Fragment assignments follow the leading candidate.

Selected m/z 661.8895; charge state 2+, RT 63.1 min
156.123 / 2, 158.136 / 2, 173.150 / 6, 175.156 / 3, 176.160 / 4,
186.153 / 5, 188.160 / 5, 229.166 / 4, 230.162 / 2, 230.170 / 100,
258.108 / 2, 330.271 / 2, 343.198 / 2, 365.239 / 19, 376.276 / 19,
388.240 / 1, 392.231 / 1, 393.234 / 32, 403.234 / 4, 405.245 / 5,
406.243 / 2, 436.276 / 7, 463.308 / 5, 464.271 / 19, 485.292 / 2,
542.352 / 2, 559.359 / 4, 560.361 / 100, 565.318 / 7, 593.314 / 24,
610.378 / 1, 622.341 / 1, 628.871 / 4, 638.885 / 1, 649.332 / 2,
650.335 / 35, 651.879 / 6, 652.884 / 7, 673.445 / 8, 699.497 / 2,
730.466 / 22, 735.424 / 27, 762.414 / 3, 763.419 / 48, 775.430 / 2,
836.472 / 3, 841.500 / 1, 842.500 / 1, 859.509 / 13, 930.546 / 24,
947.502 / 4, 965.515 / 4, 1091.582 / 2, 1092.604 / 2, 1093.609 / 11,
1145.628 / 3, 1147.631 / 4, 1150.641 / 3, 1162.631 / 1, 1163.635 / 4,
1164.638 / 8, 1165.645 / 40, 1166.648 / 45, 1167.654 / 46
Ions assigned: 230.17 -> whole tag, 258.11 -> internal AEG, 365.24 -> a1, 376.28 -> y1, 393.23 -> b1, 436.28 -> a2, 463.31 -> y2, 464.27 -> b2, 542.35 -> y3-H2O, 560.36 -> y3, 565.32 -> a3, 593.31 -> b3, 622.34 -> a4, 650.34 -> b4, 652.88 -> precursor-H2O++, 673.45 -> y4, 730.47 -> y5, 735.42 -> a5, 763.42 -> b5, 841.50 -> y6-H2O, 842.50 -> y6-H2O 13C, 859.51 -> y6, 930.55 -> y7, 947.50 -> b7
Call: [TMT6plex]-YAEGLPSK[TMT6plex], probability 99%
Modifications: a TMT 6/10/11-plex tag on the N-terminus and a TMT 6/10/11-plex tag on K8
Calculated mass: 1321.7647 Da
Error: -0.2 ppm
Intensity explained: 67%
Backbone bonds with an ion: 7 of 7
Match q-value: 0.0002
Taxon: Synechococcus elongatus
Order not shown by the fragments: none

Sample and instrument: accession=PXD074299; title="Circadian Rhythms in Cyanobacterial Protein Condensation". Source organism: Synechococcus elongatus PCC 7942 = FACHB-805. The digest was prepared with trypsin. Spectra were recorded on Orbitrap Fusion Lumos using HCD fragmentation.